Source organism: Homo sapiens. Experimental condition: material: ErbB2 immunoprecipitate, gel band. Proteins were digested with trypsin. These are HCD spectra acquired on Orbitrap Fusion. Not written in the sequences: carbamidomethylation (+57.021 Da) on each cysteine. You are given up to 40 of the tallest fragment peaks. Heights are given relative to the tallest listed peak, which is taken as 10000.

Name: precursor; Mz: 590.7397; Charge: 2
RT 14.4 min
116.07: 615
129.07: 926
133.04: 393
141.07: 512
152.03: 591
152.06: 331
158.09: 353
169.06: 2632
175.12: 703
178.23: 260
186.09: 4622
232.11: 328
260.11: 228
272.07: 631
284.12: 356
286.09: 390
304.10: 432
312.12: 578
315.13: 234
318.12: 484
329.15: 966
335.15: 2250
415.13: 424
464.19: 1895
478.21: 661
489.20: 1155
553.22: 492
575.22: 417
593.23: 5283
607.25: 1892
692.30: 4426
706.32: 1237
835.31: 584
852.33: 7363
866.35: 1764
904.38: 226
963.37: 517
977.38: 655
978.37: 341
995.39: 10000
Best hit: GQE(+14.02)CVEECR
Certainty: good, 90%
PTMs: methylation on E3
Monoisotopic mass: 1179.4649 Da
Mass error: -0.0 ppm
Matched intensity: 81%
Bonds covered: 7 of 8
Protein match: Receptor tyrosine-protein kinase erbB-2 (ERBB2, P04626)
Species: Homo sapiens
Order not fixed by the main ion series: G1-Q2
Annotated peaks:
995.39 → y7
852.33 → y6
593.23 → y4
186.09 → b2
692.30 → y5
169.06 → b2-NH3
335.15 → y2
464.19 → y3
489.20 → y7-H2O++
329.15 → b3
175.12 → y1
977.38 → y7-H2O
835.31 → y6-NH3
312.12 → b3-NH3
553.22 → y8-H2O++
318.12 → y2-NH3
304.10 → internal-E(+14.02)C
575.22 → y4-H2O
133.04 → Imm-C(cam)
286.09 → internal-E(+14.02)C-H2O
158.09 → a2
978.37 → y7-NH3
232.11 → internal-CV-CO
260.11 → internal-CV